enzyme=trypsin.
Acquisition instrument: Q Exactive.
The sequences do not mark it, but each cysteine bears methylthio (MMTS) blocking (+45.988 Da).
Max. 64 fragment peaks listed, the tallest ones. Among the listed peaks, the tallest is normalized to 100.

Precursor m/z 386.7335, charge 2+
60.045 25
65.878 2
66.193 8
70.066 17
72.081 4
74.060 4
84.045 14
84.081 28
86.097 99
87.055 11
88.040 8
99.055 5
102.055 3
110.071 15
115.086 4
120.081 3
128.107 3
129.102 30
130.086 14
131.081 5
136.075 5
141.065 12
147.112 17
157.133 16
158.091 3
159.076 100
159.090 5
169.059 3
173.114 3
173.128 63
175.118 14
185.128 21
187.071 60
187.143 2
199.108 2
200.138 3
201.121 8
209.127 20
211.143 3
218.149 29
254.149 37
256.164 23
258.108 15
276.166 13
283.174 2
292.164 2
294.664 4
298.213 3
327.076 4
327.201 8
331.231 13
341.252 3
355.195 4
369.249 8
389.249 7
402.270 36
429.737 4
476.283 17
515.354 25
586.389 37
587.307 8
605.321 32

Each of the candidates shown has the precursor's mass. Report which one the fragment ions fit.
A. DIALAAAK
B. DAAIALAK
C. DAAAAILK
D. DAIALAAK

(B)

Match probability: 99%
Assigned peaks: 84.081 (immonium K-NH3) | 86.097 (immonium L/I) | 88.040 (a1) | 129.102 (y1-H2O) | 130.086 (y1-NH3) | 147.112 (y1) | 157.133 (AI-CO internal) | 159.076 (a2) | 169.059 (b2-H2O) | 185.128 (AI internal) | 187.071 (b2) | 200.138 (y2-H2O) | 201.121 (y2-NH3) | 218.149 (y2) | 256.164 (AAI internal) | 258.108 (b3) | 298.213 (IAL internal) | 327.201 (AAIA internal) | 331.231 (y3) | 369.249 (AIAL internal) | 402.270 (y4) | 515.354 (y5) | 586.389 (y6)